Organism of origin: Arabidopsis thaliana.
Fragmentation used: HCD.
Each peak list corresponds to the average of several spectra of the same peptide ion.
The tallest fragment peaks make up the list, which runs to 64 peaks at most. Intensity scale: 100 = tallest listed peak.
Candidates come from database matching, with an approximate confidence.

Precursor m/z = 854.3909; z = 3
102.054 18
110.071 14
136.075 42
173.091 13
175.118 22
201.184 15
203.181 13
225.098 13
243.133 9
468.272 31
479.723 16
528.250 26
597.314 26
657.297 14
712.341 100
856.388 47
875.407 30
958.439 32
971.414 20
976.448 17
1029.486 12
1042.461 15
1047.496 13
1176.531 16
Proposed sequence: (itraq8)-YEDYTAEIETADAQESHER
Reliability: 99%
PTMs: an iTRAQ 8-plex tag on the N-terminus; Theoretical neutral mass: 2560.1508 Da; Protein's organism: Arabidopsis thaliana; Order not shown by the fragments: I8-T10, A13-Q14, S16-E18
Fragment assignments:
102.054 18 immonium E
110.071 14 immonium H
136.075 42 immonium Y
173.091 13 internal-TA
175.118 22 y1
201.184 15 unassigned
203.181 13 unassigned
225.098 13 internal-SH
243.133 9 internal-EI
468.272 31 b1
479.723 16 unassigned
528.250 26 y4
597.314 26 b2
657.297 14 y5
712.341 100 b3
856.388 47 y7
875.407 30 b4
958.439 32 b5-H2O
971.414 20 y8
976.448 17 b5
1029.486 12 b6-H2O
1042.461 15 y9
1047.496 13 b6
1176.531 16 b7